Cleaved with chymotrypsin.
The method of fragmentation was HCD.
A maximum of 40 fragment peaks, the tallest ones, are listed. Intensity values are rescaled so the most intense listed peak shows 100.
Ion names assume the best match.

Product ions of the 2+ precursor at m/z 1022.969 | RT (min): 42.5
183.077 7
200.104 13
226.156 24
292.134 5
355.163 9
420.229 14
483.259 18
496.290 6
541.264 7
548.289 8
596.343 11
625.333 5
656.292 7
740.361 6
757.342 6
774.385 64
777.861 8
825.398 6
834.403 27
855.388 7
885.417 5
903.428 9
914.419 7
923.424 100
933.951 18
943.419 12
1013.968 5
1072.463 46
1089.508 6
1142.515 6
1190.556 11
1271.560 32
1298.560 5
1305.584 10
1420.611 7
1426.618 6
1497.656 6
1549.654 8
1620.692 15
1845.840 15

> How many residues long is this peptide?
Residue count: 17.

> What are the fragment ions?
292.134 [y2 +LC[Carbamidomethyl]] | 420.229 [y3 +K] | 548.289 [y4 +Q] | 774.385 [y6 +PE] | 903.428 [y7 +E] | 1089.508 [y8 +W] | 1190.556 [y9 +T] | 1305.584 [y10 +D] | 1420.611 [y11 +D] | 1549.654 [y12 +E] | 1620.692 [y13 +A] | 1845.840 [y15 +PK] | 923.424 [y15 2+] | 200.104 [b2 +AQ] | 496.290 [b5 +PKA] | 625.333 [b6 +E] | 740.361 [b7 +D] | 855.388 [b8 +D] | 1142.515 [b10 +TW] | 1271.560 [b11 +E] | 1497.656 [b13 +PE] | 933.951 [b16 2+ +QKL] | 885.417 [y7-H2O] | 914.419 [y15-H2O 2+] | 183.077 [b2-NH3] | 1013.968 [prec-H2O 2+] | 226.156 [int(PK)] | 355.163 [int(PEQ)] | 483.259 [int(PEQK)] | 541.264 [int(PKAED)] | 596.343 [int(PEQKL)] | 656.292 [int(PKAEDD)]

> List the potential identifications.
#1 AQPKAEDDTWEPEQKLC[Carbamidomethyl]: almost certain, 99%

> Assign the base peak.
At m/z 923.424: y15 2+, corresponding to the last 15 residues (PKAEDDTWEPEQKLC), charge 2+.

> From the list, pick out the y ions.
y2, y3, y4, y6, y7, y8, y9, y10, y11, y12, y13 and y15.